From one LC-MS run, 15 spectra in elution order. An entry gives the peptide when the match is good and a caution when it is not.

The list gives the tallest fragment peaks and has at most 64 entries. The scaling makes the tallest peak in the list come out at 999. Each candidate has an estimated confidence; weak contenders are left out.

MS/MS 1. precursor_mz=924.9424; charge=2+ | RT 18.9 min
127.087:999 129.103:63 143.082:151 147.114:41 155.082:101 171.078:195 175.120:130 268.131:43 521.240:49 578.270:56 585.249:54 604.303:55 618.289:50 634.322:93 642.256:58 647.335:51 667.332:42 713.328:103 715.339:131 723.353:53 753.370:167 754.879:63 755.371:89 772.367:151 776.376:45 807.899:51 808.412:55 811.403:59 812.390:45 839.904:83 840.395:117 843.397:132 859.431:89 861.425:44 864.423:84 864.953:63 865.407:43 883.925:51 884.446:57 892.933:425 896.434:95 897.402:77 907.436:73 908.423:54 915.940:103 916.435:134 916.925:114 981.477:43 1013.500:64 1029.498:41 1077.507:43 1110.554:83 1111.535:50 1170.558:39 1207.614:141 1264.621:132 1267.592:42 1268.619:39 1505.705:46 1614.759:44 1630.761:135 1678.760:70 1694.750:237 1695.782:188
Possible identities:
1) GP(ox)P(ox)GPM(ox)GPPGLAGPP(ox)GESGR: 0.40
2) GP(ox)P(ox)GP(ox)MGPPGLAGPP(ox)GESGR: 0.10
3) GPP(ox)GP(ox)M(ox)GPPGLAGPP(ox)GESGR: 0.10
4) GP(ox)PGP(ox)M(ox)GPPGLAGPP(ox)GESGR: 0.10
5) something unlisted: 0.30
These differ only in where the modification sits.
Fragment annotation (top candidate):
143.082: a2
171.078: b2
175.120: y1
268.131: int(P(ox)GP)
521.240: b6-CH4SO
604.303: y13 2+
618.289: y6
642.256: b7
715.339: y7
772.367: y8
807.899: y18-CH4SO 2+
839.904: y18 2+
843.397: y9
864.423: y19-CH4SO 2+
892.933: precursor-CH4SO 2+
896.434: y19 2+
915.940: precursor-H2O 2+
916.435: precursor-NH3 2+
1013.500: y11
1077.507: b12
1110.554: y12
1207.614: y13
1264.621: y14
1678.760: y18

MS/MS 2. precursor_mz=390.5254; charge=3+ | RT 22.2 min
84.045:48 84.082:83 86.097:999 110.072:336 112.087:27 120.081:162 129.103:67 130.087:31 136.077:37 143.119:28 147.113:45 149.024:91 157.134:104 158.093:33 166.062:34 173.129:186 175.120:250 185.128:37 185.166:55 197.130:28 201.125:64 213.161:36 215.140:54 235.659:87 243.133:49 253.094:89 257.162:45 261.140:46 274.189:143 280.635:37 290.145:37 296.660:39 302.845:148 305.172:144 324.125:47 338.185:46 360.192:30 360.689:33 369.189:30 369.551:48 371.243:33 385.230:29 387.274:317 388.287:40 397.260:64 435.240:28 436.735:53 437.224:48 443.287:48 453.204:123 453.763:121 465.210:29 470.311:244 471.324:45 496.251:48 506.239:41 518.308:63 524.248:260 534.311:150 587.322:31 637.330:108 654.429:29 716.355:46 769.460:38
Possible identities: unidentified

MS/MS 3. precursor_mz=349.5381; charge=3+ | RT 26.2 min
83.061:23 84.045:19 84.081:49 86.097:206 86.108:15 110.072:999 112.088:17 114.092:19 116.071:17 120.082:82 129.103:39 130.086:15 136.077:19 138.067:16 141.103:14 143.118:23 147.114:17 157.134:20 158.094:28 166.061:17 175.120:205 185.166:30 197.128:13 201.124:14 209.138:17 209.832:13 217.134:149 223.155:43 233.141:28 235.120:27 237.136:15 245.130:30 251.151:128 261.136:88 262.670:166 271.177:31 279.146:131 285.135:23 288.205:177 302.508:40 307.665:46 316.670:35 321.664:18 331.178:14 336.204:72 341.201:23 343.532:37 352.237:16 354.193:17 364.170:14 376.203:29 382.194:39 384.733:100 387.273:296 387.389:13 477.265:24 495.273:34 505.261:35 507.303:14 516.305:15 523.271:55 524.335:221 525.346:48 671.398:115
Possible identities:
1) (fo)-LHPFHVIR: 0.90
Error: +9.9 ppm; Stretches of unproven order: none
Fragment annotation:
86.097: imm(L/I)
110.072: imm(H)
112.088: imm(R-NH3)
114.092: a1
120.082: imm(F)
158.094: y1-NH3
175.120: y1
217.134: int(PF-CO)
235.120: int(HP)
237.136: int(HV)
245.130: int(PF)
251.151: a2
261.136: b2-H2O
262.670: y4 2+
271.177: y2-NH3
279.146: b2
285.135: int(FH)
288.205: y2
302.508: y7 3+
321.664: b5-H2O 2+
336.204: y5 2+
343.532: precursor-H2O 3+
376.203: b3
384.733: y6 2+
387.273: y3
495.273: a4
505.261: b4-H2O
507.303: y4-NH3
523.271: b4
524.335: y4
671.398: y5

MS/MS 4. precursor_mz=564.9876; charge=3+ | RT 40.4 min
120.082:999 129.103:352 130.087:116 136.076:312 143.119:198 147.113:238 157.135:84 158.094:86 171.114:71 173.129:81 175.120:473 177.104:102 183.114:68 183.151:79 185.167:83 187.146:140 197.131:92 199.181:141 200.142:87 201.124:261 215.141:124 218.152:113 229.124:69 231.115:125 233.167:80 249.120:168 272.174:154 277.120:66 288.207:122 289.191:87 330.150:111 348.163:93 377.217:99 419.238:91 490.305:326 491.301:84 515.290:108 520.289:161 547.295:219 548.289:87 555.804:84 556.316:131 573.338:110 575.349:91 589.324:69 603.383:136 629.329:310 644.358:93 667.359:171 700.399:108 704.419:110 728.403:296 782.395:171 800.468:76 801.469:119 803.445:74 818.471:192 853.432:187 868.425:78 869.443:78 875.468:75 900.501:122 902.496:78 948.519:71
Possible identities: not identified

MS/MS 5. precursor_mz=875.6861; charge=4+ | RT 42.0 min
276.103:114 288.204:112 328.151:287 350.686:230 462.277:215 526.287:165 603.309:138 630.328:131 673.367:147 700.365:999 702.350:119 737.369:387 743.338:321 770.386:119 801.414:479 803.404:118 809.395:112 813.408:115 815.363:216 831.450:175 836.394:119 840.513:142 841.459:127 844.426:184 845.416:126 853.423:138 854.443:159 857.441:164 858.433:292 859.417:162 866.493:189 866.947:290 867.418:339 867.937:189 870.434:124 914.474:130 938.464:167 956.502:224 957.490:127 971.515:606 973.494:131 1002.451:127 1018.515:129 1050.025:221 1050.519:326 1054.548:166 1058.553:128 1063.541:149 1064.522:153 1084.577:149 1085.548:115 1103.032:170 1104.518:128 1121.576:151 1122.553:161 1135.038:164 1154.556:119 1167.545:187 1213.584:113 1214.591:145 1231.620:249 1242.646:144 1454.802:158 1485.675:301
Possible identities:
1) GAM(ox)PPAPVPAGTPAPPGPATMM(diox)PDGTLGLTPPTTER: 0.30
2) something unlisted: 0.70
Fragment annotation:
276.103: b3
350.686: y6 2+
603.309: y5
673.367: b8-CH4SO
700.365: y6
737.369: b8
801.414: y7
809.395: y15 2+
841.459: b10-CH4SO
971.515: y9
1135.038: y22 2+
1231.620: b14

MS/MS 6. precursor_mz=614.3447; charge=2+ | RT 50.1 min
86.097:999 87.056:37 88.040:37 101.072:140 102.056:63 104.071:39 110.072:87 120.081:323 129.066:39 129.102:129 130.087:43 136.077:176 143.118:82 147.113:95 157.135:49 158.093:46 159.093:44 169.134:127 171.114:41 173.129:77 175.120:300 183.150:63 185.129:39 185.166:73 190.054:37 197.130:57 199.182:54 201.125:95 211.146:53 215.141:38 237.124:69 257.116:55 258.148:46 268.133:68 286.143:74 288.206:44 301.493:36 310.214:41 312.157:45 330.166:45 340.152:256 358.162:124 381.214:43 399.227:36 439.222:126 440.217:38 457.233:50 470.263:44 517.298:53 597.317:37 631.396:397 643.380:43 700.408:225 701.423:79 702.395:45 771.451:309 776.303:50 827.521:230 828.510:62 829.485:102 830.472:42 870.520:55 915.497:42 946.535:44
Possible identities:
1) (fo)-LDTVAGGLQGLR: 0.85
2) something unlisted: 0.15
Error: +10.5 ppm; From protein: EMILIN-1 (EMILIN1, Q9Y6C2); Organism: Homo sapiens; Stretches of unproven order: L1-D2, G7-G10
Fragment annotation:
86.097: imm(L/I)
88.040: imm(D)
101.072: imm(Q)
129.066: int(AG)
143.118: int(VA-CO)
158.093: y1-NH3
171.114: int(VA)
173.129: int(TV-CO)
175.120: y1
201.125: int(TV)
257.116: b2
288.206: y2
330.166: a3
340.152: b3-H2O
358.162: b3
439.222: b4-H2O
457.233: b4
643.380: y6
700.408: y7
771.451: y8
870.520: y9

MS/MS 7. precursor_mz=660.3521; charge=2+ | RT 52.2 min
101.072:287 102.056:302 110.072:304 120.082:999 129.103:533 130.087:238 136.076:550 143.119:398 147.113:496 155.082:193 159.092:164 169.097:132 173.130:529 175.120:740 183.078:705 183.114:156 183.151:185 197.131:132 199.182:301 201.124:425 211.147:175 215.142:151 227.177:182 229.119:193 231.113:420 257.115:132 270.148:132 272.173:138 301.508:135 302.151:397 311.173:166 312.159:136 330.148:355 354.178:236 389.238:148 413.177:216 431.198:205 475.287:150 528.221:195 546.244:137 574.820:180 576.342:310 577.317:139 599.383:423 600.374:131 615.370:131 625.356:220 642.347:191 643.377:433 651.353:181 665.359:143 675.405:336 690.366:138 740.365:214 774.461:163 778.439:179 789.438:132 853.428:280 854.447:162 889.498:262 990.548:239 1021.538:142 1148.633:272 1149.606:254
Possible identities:
1) (fo)-GPFTDVVTTNLK: 0.90
Error: +9.7 ppm; Stretches of unproven order: G1-P2, T9-L11
Fragment annotation:
120.082: imm(F)
129.103: y1-H2O
130.087: y1-NH3
147.113: y1
155.082: a2
183.078: b2
302.151: a3
330.148: b3
413.177: b4-H2O
431.198: b4
475.287: y4
576.342: y5
651.353: precursor-H2O 2+
675.405: y6
774.461: y7
889.498: y8
990.548: y9

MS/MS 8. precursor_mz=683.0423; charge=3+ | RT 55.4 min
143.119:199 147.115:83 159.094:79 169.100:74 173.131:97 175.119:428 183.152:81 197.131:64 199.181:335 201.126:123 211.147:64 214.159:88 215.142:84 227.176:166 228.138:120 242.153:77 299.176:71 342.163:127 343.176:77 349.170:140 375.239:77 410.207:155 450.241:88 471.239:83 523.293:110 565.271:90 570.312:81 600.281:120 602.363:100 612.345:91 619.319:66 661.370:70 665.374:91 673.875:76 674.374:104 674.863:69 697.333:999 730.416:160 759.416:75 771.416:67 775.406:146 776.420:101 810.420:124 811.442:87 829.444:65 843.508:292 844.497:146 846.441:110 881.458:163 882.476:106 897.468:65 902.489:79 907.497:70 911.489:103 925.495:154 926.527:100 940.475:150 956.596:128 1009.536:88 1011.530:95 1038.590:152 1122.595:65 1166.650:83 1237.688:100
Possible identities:
1) LIEYK(me)TYLQALPYFDR: 0.65
2) something unlisted: 0.35
Fragment annotation:
175.119: y1
199.181: a2
227.176: b2
349.170: y5 2+
600.281: y4
697.333: y5
810.420: y6
846.441: y13 2+
881.458: y7
907.497: b7-H2O
925.495: b7
1038.590: b8
1122.595: y9
1166.650: b9
1237.688: b10

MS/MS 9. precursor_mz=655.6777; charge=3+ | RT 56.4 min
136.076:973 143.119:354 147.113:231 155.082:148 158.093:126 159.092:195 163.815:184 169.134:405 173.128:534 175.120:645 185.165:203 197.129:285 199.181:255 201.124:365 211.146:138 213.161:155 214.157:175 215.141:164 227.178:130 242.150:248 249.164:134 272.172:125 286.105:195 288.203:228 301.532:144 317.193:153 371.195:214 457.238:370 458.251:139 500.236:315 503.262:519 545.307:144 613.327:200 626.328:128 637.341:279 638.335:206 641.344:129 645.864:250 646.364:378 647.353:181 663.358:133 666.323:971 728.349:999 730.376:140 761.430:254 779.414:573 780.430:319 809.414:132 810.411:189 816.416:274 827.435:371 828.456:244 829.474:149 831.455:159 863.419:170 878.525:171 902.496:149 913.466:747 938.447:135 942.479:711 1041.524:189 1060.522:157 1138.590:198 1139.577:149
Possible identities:
1) (cam)-LAEELDVPVYLYGEAAR: 0.70
2) something unlisted: 0.30
Fragment annotation:
136.076: imm(Y)
143.119: a1
158.093: y1-NH3
169.134: int(VP-CO)
175.120: y1
197.129: int(VP)
214.157: a2
242.150: b2
317.193: y3
371.195: b3
500.236: b4
503.262: y5
613.327: b5
666.323: y6
728.349: b6
779.414: y7
809.414: b7-H2O
942.479: y8
1041.524: y9
1138.590: y10

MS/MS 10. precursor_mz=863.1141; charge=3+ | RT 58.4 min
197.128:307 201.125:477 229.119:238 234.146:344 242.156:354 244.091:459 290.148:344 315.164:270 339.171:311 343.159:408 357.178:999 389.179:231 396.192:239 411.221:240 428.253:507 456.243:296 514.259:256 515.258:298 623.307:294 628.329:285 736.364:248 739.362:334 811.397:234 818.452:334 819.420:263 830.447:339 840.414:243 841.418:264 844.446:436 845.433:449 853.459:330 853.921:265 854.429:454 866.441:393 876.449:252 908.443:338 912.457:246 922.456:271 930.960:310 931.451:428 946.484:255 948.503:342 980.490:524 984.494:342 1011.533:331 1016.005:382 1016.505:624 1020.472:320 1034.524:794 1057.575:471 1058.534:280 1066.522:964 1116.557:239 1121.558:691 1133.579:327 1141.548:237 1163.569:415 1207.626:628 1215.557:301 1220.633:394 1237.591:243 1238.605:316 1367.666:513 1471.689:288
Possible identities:
1) LGADVTAVEFLGH(cam)VGGVGIDM(ox)EISK: 0.70
2) something unlisted: 0.30
Fragment annotation:
234.146: y2
244.091: int(GAD)
339.171: b4-H2O
343.159: int(GADV)
357.178: b4
428.253: a5
456.243: b5
623.307: y5
628.329: b7
736.364: y14 2+
844.446: y8-CH4SO
866.441: y16 2+
908.443: y8
922.456: y17-NH3 2+
930.960: y17 2+
948.503: y18-CH4SO 2+
980.490: y18 2+
1016.005: y19 2+
1016.505: y19 2+ 13C
1066.522: y20 2+
1121.558: y11
1220.633: y12
1237.591: y24 2+

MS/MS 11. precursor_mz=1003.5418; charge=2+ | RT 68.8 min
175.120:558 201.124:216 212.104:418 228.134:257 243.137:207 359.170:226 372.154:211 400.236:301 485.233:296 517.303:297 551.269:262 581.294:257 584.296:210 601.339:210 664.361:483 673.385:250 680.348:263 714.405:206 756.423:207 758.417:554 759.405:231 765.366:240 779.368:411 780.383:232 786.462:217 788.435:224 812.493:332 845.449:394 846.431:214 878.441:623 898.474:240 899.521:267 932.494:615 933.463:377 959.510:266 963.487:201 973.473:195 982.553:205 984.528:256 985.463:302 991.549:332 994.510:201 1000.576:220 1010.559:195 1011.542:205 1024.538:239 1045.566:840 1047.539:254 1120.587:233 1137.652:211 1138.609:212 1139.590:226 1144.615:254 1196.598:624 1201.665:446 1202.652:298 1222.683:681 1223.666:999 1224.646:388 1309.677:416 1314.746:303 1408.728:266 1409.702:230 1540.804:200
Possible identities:
1) LNAGEIVIGDGGFVFALE(cam)K: 0.70
2) something unlisted: 0.30
Fragment annotation:
228.134: b2
372.154: int(NAGE)
485.233: b5
517.303: y4
581.294: b6-NH3
664.361: y5
680.348: b7-NH3
845.449: y16-H2O 2+
994.510: precursor-H2O 2+
1024.538: y9
1139.590: y10
1196.598: y11
1309.677: y12
1408.728: y13

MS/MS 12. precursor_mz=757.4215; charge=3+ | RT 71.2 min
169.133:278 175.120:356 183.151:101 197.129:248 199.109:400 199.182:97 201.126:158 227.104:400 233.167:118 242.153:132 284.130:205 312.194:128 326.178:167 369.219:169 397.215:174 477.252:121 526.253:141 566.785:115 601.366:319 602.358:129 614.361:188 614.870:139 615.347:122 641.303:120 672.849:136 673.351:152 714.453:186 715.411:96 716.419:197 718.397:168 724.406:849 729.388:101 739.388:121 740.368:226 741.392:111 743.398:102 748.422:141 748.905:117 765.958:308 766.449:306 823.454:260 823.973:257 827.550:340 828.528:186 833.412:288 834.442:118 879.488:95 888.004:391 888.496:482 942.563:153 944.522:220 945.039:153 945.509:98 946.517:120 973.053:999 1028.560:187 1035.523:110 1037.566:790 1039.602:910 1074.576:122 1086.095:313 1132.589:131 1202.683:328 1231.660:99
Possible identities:
1) VPEGLEDVSK(me)YPDLIAELLR: 0.85
2) something unlisted: 0.15
Error: +9.7 ppm; From protein: Dipeptidase 1 (DPEP1, P16444); Organism: Homo sapiens; Stretches of unproven order: L5-E6, S9-K10, A16-L19
Fragment annotation:
169.133: a2
175.120: y1
197.129: b2
199.109: int(PE-CO)
227.104: int(PE)
526.253: int(PEGLE)
601.366: y5
714.453: y6
716.419: y12 2+
765.958: y13 2+
823.454: y14 2+
827.550: y7
942.563: y8
944.522: y16 2+
973.053: y17 2+
1028.560: y18-H2O 2+
1037.566: y18 2+
1039.602: y9
1086.095: y19 2+
1202.683: y10

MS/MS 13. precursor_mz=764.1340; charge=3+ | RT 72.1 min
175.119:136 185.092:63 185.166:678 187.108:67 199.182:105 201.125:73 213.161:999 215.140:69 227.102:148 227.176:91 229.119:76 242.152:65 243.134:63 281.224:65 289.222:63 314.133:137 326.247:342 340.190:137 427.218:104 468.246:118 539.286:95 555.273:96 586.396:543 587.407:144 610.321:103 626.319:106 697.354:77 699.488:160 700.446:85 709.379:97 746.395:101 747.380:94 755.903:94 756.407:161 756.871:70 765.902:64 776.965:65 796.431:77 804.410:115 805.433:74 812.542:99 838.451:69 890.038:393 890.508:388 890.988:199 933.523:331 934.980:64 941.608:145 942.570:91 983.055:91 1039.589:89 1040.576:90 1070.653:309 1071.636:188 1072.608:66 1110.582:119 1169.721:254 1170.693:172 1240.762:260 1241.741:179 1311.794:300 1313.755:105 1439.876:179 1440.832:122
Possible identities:
1) VLLVSPELQAAVEEILPSLK(me)K: 0.80
2) VLLVSPELQAAVEEILPSLKK(me): 0.10
These differ only in where the modification sits.
From protein: Long-chain fatty acid transport protein 2 (SLC27A2, O14975); Organism: Homo sapiens
Fragment annotation (top candidate):
185.092: int(SP)
185.166: a2
187.108: int(VS)
199.182: int(LL-CO)
201.125: int(SL)
213.161: b2
215.140: int(EL-CO)
227.102: int(PE)
227.176: int(LL)
229.119: int(VE)
242.152: int(LQ)
243.134: int(EL)
289.222: y2
326.247: b3
340.190: int(PEL)
427.218: int(SPEL)
468.246: int(PELQ)
539.286: int(PELQA)
586.396: y5
610.321: int(PELQAA)
699.488: y6
776.965: y14 2+
890.038: y16 2+
933.523: y17 2+
941.608: y8
983.055: y18 2+
1039.589: y19 2+
1070.653: y9
1169.721: y10
1240.762: y11
1311.794: y12
1439.876: y13

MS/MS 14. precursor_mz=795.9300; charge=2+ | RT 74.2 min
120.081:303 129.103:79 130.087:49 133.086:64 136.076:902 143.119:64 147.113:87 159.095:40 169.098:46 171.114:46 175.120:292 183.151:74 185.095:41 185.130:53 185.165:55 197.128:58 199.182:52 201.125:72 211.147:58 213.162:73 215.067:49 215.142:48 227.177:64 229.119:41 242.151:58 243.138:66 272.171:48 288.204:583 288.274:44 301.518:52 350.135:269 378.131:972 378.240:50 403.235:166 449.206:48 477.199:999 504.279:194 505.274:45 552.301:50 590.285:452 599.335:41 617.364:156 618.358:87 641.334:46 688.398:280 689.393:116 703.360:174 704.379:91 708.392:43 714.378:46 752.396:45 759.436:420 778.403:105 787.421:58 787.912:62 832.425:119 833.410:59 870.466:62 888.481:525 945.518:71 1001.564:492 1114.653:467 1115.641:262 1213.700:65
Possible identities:
1) (fo)-GEYVLLEAALTDLR: 0.90
Error: +9.6 ppm; From protein: Sushi domain-containing protein 2 (SUSD2, Q9UGT4); Organism: Homo sapiens; Stretches of unproven order: G1-E2
Fragment annotation:
136.076: imm(Y)
175.120: y1
185.130: int(AL)
185.165: int(VL-CO)
199.182: int(LL-CO)
201.125: int(DL-CO)
213.162: int(VL)
215.067: b2
227.177: int(LL)
229.119: int(DL)
288.204: y2
350.135: a3
378.131: b3
403.235: y3
449.206: a4
477.199: b4
504.279: y4
590.285: b5
617.364: y5
688.398: y6
703.360: b6
759.436: y7
787.421: precursor-NH3 2+
870.466: y8-H2O
888.481: y8
1001.564: y9
1114.653: y10

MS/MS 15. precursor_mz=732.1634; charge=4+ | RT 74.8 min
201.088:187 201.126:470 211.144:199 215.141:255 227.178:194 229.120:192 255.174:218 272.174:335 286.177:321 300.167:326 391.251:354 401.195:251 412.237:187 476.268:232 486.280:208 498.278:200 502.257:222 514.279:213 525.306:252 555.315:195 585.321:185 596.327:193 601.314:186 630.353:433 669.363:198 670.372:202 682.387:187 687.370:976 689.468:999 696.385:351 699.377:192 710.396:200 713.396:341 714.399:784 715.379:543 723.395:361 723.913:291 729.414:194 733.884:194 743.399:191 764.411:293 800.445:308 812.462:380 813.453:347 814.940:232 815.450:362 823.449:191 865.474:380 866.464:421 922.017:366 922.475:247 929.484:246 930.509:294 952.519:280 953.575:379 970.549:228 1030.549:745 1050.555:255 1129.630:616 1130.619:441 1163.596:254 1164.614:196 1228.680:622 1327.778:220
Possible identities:
1) TALLDAAGVASLLTTAEVVVTEIPKE(cam)EK: 0.30
2) TALLDAAGVASLLTTAEVVVTEIPKEE(cam)K: 0.30
3) TALLDAAGVASLLTTAEVVVTEIPK(cam)EEK: 0.10
4) something unlisted: 0.30
These differ only in where the modification sits.
Fragment annotation (top candidate):
286.177: b3
514.279: b5
525.306: int(IPKE(cam))
585.321: b6
669.363: y5-H2O
687.370: y5
713.396: b8
764.411: y13 2+
800.445: y6
812.462: b9
814.940: y14 2+
865.474: y15 2+
922.017: y16 2+
929.484: y7
952.519: b11-H2O
1030.549: y8
1129.630: y9
1228.680: y10

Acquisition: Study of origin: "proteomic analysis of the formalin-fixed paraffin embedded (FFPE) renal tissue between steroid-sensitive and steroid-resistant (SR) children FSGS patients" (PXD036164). In terms of species, the sample is from Homo sapiens. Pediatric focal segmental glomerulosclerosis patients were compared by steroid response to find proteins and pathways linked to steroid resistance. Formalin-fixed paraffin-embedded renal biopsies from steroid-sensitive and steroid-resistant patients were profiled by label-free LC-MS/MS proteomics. Sample details: material: kidney biopsy, formalin-fixed paraffin-embedded; clinical group: focal segmental glomerulosclerosis (children). Peptides were produced with trypsin as the protease. Mass spectrometer Q Exactive HF, fragmentation HCD.